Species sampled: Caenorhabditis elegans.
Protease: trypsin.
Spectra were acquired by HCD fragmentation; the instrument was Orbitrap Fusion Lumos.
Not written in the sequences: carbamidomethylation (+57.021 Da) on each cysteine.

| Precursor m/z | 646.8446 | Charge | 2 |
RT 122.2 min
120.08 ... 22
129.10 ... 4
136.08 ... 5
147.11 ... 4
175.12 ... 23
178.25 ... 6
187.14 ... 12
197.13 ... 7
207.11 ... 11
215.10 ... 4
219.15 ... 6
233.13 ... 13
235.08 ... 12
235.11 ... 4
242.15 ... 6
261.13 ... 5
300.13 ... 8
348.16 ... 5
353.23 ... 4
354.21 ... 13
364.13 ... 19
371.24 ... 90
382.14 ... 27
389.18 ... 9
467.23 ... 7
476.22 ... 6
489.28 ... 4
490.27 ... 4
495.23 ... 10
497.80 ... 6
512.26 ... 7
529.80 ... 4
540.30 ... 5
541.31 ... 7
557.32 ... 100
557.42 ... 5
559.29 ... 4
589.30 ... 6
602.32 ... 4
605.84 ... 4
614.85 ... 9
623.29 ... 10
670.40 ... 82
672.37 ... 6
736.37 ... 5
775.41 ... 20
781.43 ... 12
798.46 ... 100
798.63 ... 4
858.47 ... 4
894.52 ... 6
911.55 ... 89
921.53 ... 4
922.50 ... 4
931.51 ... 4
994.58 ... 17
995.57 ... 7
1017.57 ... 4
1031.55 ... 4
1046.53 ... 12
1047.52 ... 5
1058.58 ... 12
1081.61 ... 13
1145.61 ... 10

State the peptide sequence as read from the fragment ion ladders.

Charge 2+ and m/z 646.8446 put the neutral mass of the precursor at 1291.675 Da.

Series: y; read from: C-terminus; start: water plus a proton (19.018):
y1 175.12: +156.10 = R
y3 371.24: +196.12 = possibly P + V
y4 557.32: +186.08 = W
y5 670.40: +113.08 = L/I
y6 798.46: +128.06 = Q
y7 911.55: +113.09 = L/I
y8 1058.58: +147.03 = M(+15.99)
y9 1145.61: +87.03 = S
Whole peptide (MH+) minus the last y ion: 147.07 = F

From a start of one proton (1.007), the b ions read from the N-terminal end:
b2 235.11: +234.10 = possibly A + Y, or F + S, or H + P
b3 382.14: +147.03 = M(+15.99)
b4 495.23: +113.09 = L/I
b5 623.29: +128.06 = Q
b6 736.37: +113.08 = L/I

Sequence with mass gaps: FSM(ox)LQLW<gap 196.12>R. L = Leu or Ile.

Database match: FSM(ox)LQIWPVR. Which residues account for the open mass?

PV accounts for the 196.12 gap (calc. 196.121).
Total: 1291.675 Da calculated, 1291.675 Da from the precursor.

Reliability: 99%
Peak labels: 175.12 -> y1, 371.24 -> y3, 557.32 -> y4, 670.40 -> y5, 798.46 -> y6, 911.55 -> y7, 1058.58 -> y8, 529.80 -> y8++, 1145.61 -> y9, 235.11 -> b2, 382.14 -> b3, 495.23 -> b4, 623.29 -> b5, 736.37 -> b6, 353.23 -> y3-H2O, 354.21 -> y3-NH3, 540.30 -> y4-NH3, 781.43 -> y6-NH3, 894.52 -> y7-NH3, 994.58 -> y8-CH4SO, 497.80 -> y8-CH4SO++, 364.13 -> b3-H2O, 207.11 -> a2, 467.23 -> a4, 614.85 -> precursor-CH4SO++, 197.13 -> int PV, 233.13 -> int M(ox)L-CO, 235.08 -> int SM(ox), 242.15 -> int LQ, 261.13 -> int M(ox)L, 348.16 -> int SM(ox)L, 389.18 -> int M(ox)LQ, 476.22 -> int SM(ox)LQ, 120.08 -> imm F